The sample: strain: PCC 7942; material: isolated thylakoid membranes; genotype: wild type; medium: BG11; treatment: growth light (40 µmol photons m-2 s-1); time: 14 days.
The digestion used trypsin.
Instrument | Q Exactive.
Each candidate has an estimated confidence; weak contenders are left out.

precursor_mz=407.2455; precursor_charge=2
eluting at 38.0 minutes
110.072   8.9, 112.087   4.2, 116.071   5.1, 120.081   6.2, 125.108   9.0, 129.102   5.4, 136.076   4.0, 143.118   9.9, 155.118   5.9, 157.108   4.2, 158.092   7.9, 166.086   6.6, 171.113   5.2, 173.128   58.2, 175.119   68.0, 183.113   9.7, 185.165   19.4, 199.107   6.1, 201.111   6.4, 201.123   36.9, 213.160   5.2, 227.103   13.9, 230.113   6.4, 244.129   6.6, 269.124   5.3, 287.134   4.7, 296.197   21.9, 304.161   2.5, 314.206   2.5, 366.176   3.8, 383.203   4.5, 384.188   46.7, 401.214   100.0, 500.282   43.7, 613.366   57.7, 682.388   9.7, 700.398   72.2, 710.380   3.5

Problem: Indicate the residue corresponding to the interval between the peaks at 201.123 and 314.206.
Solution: The gap equals 113.083 and corresponds to leucine or isoleucine (L/I), which has a residue mass of 113.084.

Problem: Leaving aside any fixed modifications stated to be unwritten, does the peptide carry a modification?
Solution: Nope.

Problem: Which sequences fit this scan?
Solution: LSLVPER, probability 99%

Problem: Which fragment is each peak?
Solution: {"401.214": "y3", "700.398": "y6", "175.119": "y1", "173.128": "a2", "613.366": "y5", "384.188": "y3-NH3", "500.282": "y4", "201.123": "b2", "296.197": "b3-H2O", "185.165": "internal-LV-CO", "227.103": "internal-PE", "183.113": "b2-H2O", "682.388": "y6-H2O", "158.092": "y1-NH3", "199.107": "internal-PE-CO", "213.160": "internal-LV", "287.134": "y2-NH3", "383.203": "y3-H2O", "112.087": "imm(R-NH3)", "157.108": "y1-H2O", "304.161": "y2", "314.206": "b3"}